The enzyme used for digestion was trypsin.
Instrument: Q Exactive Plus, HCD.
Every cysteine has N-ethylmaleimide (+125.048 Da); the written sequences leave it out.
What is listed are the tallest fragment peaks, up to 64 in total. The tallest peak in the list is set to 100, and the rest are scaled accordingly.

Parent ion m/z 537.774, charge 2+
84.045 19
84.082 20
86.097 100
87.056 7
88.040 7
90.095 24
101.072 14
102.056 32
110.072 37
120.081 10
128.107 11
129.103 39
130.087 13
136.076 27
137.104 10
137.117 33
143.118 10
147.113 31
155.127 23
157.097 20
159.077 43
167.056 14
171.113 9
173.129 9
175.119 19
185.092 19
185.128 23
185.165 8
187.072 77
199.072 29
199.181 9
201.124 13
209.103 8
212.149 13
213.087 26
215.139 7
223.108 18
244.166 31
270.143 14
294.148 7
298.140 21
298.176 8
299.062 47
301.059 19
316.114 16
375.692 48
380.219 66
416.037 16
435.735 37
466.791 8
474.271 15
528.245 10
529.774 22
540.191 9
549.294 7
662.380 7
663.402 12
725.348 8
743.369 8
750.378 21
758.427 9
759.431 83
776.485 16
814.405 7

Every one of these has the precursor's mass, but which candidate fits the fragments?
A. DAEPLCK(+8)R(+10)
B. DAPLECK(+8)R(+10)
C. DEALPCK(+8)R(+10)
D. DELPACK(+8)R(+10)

DAEPLCK(+8)R(+10), labeled A. Matches (b and y ions) = 7 for A, 3 for B, 5 for C and 2 for D.

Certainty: confident
Peak labels: y1 185.128 | y3 549.294 | y4 662.380 | y5 759.431 | y5(2+) 380.219 | b2 187.072 | b3 316.114 | y6-H2O(2+) 435.735 | a1 88.040 | a2 159.077 | internal AEP 298.140 | immonium E-H2O 84.045 | immonium L/I 86.097 | immonium E 102.056